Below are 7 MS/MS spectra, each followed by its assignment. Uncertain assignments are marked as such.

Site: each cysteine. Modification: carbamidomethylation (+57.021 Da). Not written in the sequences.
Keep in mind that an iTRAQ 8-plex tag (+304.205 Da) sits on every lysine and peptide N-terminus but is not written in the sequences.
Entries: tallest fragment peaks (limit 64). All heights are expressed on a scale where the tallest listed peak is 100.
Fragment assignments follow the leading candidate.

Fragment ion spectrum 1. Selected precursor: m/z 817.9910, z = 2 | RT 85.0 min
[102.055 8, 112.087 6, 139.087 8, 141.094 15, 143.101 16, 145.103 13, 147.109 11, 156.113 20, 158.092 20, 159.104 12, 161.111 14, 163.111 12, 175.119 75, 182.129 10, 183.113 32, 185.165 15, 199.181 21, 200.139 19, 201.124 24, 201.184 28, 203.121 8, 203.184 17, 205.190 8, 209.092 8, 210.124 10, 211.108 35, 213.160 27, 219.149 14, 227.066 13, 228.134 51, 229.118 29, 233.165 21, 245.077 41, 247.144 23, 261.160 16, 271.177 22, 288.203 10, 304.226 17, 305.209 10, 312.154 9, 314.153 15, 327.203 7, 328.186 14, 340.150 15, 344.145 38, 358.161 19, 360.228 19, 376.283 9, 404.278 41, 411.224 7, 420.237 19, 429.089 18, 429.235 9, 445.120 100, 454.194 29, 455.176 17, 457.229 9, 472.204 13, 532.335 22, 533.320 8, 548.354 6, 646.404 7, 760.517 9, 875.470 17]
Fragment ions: 102.06 (imm. E), 112.09 (imm. R-NH3), 158.09 (y1-NH3), 175.12 (y1), 271.18 (y2-NH3), 288.20 (y2), 305.21 (cleaved tag), 376.28 (a1), 404.28 (b1), 532.34 (b2), 548.35 (y4), 760.52 (y6), 875.47 (b5)
Potential peptides:
* VQVEDIVFLIR (99%)

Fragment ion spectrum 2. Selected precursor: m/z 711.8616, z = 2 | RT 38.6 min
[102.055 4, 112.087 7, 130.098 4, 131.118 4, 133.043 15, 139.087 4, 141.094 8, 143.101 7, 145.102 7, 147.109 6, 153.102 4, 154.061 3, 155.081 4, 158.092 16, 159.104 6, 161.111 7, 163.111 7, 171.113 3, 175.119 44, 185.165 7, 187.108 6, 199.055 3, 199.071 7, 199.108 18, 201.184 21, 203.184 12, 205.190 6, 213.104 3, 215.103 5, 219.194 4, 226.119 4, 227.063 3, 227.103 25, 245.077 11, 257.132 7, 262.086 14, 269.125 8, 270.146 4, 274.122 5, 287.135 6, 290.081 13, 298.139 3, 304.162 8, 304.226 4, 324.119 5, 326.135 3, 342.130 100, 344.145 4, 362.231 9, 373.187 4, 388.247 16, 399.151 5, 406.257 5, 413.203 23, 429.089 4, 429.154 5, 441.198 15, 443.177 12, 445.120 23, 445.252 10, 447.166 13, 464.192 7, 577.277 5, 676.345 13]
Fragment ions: 102.06 (imm. E), 112.09 (imm. R-NH3), 133.04 (imm. C(cam)), 158.09 (y1-NH3), 175.12 (y1), 287.14 (y2-NH3), 304.16 (y2), 406.26 (b1), 447.17 (y3-NH3), 464.19 (y3), 577.28 (y4), 676.35 (y5)
Potential peptides:
* TPEDVICER (99%)

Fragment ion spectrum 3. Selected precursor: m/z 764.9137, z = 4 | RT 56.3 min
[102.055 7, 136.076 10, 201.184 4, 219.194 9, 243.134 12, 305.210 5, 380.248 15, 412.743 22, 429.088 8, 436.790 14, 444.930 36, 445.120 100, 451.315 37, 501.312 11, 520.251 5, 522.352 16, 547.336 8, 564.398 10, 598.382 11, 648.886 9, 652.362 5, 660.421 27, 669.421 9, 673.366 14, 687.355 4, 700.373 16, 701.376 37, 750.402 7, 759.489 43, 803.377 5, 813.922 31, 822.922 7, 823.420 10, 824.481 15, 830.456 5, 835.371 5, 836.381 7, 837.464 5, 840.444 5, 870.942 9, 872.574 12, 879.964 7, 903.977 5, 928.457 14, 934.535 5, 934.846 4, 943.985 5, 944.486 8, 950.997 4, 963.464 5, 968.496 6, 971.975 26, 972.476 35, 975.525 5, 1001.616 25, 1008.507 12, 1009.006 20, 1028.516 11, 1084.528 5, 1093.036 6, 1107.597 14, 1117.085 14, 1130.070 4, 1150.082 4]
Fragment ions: 102.06 (imm. E), 305.21 (cleaved tag), 412.74 (y4++), 451.32 (y1), 520.25 (internal PGVHE), 547.34 (b2), 598.38 (y2), 660.42 (b3), 687.36 (y9++), 759.49 (b4), 813.92 (y12++), 824.48 (y4), 870.94 (y13++), 872.57 (b5), 928.46 (y14++), 963.46 (y15-NH3++), 971.98 (y15++), 972.48 (y15++ 13C), 975.53 (b15++), 1001.62 (b6), 1028.52 (y16++), 1084.53 (y17-NH3++), 1093.04 (y17++), 1107.60 (y7), 1117.09 (b18++)
Potential peptides:
* ELLVIELSDNPGVHEPGEPEFK (99%)

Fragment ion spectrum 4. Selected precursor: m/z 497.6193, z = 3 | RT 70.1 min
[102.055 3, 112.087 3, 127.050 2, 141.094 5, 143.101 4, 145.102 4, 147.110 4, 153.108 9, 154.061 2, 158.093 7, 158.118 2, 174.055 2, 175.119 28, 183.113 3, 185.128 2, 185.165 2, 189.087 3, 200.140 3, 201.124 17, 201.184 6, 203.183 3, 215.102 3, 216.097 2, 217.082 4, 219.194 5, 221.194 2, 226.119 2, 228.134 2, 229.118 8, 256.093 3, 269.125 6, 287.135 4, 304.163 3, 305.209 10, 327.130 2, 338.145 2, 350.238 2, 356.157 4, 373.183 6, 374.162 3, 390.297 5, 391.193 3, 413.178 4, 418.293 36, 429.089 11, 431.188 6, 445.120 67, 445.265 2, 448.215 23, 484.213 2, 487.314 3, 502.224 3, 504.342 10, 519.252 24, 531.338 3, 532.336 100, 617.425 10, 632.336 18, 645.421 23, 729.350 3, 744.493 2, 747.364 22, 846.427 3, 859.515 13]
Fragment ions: 102.06 (imm. E), 112.09 (imm. R-NH3), 158.09 (y1-NH3), 175.12 (y1), 185.13 (internal LA), 189.09 (internal SE-CO), 200.14 (internal NL-CO), 201.12 (internal DL-CO), 215.10 (internal VD), 216.10 (y4-NH3++), 217.08 (internal SE), 228.13 (internal NL), 229.12 (internal DL), 287.14 (y2-NH3), 304.16 (y2), 305.21 (cleaved tag), 373.18 (y3-H2O), 374.16 (y3-NH3), 390.30 (a1), 391.19 (y3), 418.29 (b1), 431.19 (y4-NH3), 448.22 (y4), 502.22 (y5-NH3), 504.34 (a2), 519.25 (y5), 532.34 (b2), 617.43 (a3), 632.34 (y6), 645.42 (b3), 729.35 (y7-H2O), 744.49 (b4), 747.36 (y7), 846.43 (y8), 859.52 (b5)
Potential peptides:
* LNLVDLAGSER (85%)
* INLVDLAGSER (10%)

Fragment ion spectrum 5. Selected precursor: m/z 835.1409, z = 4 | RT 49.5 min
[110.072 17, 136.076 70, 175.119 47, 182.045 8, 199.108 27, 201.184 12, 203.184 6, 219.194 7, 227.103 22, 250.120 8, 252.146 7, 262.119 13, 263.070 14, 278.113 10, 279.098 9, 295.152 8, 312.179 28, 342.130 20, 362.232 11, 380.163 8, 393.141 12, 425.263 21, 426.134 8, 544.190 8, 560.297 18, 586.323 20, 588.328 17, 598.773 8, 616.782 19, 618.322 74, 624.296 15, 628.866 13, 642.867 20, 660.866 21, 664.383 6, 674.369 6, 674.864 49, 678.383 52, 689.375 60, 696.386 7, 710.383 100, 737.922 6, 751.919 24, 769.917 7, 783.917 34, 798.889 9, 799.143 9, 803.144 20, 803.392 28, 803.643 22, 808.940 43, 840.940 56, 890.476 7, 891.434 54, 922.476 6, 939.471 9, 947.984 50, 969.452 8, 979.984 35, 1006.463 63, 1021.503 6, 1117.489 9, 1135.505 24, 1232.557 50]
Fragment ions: 110.07 (imm. H), 136.08 (imm. Y), 175.12 (y1), 199.11 (internal PE-CO), 227.10 (internal PE), 250.12 (internal NY-CO), 262.12 (internal FN), 263.07 (internal M(ox)D), 278.11 (internal NY), 279.10 (internal YD), 295.15 (y2-NH3), 312.18 (y2), 342.13 (internal PED), 362.23 (b1), 393.14 (internal NYD), 425.26 (y3), 426.13 (internal YDM(ox)), 544.19 (internal PEDSD), 560.30 (b3-CH4SO), 588.33 (y4), 616.78 (y10++), 618.32 (b8++), 624.30 (b3), 674.86 (b9++), 689.38 (y5), 710.38 (b10++), 783.92 (b11++), 840.94 (b12++), 891.43 (y7), 922.48 (b13++), 979.98 (b14++), 1006.46 (y8), 1117.49 (y9-H2O), 1135.51 (y9), 1232.56 (y10)
Potential peptides:
* GM(ox)DIERVNIAFNYDM(ox)PEDSDTYLHR (99%)

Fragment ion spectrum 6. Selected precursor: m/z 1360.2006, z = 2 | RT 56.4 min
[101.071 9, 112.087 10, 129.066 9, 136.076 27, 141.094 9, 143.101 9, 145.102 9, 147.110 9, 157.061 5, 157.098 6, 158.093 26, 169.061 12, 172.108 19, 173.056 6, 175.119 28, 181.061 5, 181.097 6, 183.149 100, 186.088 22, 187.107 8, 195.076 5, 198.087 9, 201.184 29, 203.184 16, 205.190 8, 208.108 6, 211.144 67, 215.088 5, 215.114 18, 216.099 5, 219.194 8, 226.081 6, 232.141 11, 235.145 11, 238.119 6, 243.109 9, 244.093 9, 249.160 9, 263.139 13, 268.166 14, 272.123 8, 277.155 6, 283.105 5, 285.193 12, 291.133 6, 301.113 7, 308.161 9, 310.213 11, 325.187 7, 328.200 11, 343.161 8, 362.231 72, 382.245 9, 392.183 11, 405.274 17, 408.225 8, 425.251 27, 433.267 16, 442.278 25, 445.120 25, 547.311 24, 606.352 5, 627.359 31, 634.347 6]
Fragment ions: 101.07 (imm. Q), 112.09 (imm. R-NH3), 136.08 (imm. Y), 158.09 (y1-NH3), 175.12 (y1), 215.11 (y2-NH3), 232.14 (y2), 244.09 (internal GAD), 268.17 (internal PLG), 272.12 (internal DVG), 301.11 (internal DGQ), 310.21 (internal PLV), 325.19 (internal NPL), 328.20 (y3-NH3), 343.16 (internal DVGA), 362.23 (b1), 392.18 (internal YLD), 405.27 (a2), 425.25 (y4-NH3), 433.27 (b2), 442.28 (y4), 547.31 (b3), 606.35 (a4), 627.36 (y6), 634.35 (b4)
Potential peptides:
* GANSSSQNPLVYLDVGADGQPLGR (90%)

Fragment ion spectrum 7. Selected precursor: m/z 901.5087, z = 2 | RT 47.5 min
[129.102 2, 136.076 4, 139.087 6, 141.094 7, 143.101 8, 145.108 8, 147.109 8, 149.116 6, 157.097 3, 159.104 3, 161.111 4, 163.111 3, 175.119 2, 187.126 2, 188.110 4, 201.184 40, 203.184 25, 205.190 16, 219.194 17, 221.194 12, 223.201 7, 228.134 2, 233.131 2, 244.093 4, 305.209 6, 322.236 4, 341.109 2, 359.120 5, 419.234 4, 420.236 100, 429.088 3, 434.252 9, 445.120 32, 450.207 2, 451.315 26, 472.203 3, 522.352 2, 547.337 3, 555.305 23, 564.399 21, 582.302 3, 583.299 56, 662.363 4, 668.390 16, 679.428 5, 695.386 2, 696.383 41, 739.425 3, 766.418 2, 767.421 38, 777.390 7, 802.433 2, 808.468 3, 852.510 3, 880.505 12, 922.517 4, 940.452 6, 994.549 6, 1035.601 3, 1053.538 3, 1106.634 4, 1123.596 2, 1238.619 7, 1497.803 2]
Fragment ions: 136.08 (imm. Y), 228.13 (internal LN), 244.09 (internal NE), 305.21 (cleaved tag), 341.11 (internal NED-H2O), 359.12 (internal NED), 420.24 (b1), 451.32 (y1), 472.20 (internal LNED), 555.31 (a2), 564.40 (y2), 583.30 (b2), 668.39 (a3), 679.43 (y3), 696.38 (b3), 739.43 (a4), 767.42 (b4), 808.47 (y4), 852.51 (a5), 880.51 (b5), 922.52 (y5), 994.55 (b6), 1035.60 (y6), 1106.63 (y7), 1123.60 (b7), 1238.62 (b8)
Potential peptides:
* DYIALNEDLK (80%)
* DYLALNEDLK (15%)

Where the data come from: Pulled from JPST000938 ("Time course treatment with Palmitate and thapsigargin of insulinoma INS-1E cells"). Taxon: Rattus rattus. The protein sample was treated with trypsin for digestion. How were the spectra acquired? On LTQ Orbitrap Velos, using HCD.